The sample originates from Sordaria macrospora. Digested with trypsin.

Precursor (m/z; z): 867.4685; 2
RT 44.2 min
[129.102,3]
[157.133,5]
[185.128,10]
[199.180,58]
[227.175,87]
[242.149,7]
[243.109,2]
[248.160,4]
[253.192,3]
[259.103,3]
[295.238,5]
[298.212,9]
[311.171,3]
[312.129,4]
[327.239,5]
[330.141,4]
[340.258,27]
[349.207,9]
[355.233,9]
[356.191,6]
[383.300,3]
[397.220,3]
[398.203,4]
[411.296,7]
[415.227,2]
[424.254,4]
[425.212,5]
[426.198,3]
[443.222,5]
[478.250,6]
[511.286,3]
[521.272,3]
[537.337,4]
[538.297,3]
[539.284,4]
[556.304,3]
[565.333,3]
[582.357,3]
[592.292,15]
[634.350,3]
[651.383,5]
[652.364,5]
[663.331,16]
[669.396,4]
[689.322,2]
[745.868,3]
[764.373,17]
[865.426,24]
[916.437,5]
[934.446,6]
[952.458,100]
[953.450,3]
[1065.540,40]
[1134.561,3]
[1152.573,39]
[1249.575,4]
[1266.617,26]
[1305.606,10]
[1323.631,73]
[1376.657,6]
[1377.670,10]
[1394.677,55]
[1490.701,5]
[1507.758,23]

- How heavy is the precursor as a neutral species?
  From (m/z − 1.00728) × 2 we get 1732.922 Da.

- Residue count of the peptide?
  Residues: 17.

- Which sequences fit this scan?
  LIIAGNSISTTANETTK - 99%

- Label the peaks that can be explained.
  y1-H2O = 129.10 | IA-CO internal = 157.13 | IA internal = 185.13 | a2 = 199.18 | b2 = 227.18 | IAG internal = 242.15 | AGN internal = 243.11 | y2 = 248.16 | GNS internal = 259.10 | IIA internal = 298.21 | AGNS internal = 330.14 | b3 = 340.26 | y3 = 349.21 | IIAG internal = 355.23 | IAGN internal = 356.19 | a4 = 383.30 | b4 = 411.30 | y4 = 478.25 | b6-NH3 = 565.33 | b6 = 582.36 | y5 = 592.29 | b7-H2O = 651.38 | b7-NH3 = 652.36 | y6 = 663.33 | b7 = 669.40 | y14-NH3++ = 689.32 | y15-NH3++ = 745.87 | y7 = 764.37 | y8 = 865.43 | y9-H2O = 934.45 | y9 = 952.46 | y10 = 1065.54 | y11-H2O = 1134.56 | y11 = 1152.57 | y12-NH3 = 1249.58 | y12 = 1266.62 | y13 = 1323.63 | y14-H2O = 1376.66 | y14-H2O iso1 = 1377.67 | y14 = 1394.68 | y15 = 1507.76

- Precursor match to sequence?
  Referenced to the computed m/z of 867.4676, the error is +1.0 ppm.

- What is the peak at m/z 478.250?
  m/z 478.250 corresponds to y4, i.e. the last 4 residues (ETTK), charge 1+.

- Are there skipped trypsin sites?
  No site was missed.

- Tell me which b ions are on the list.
  b2, b3, b4, b6 and b7.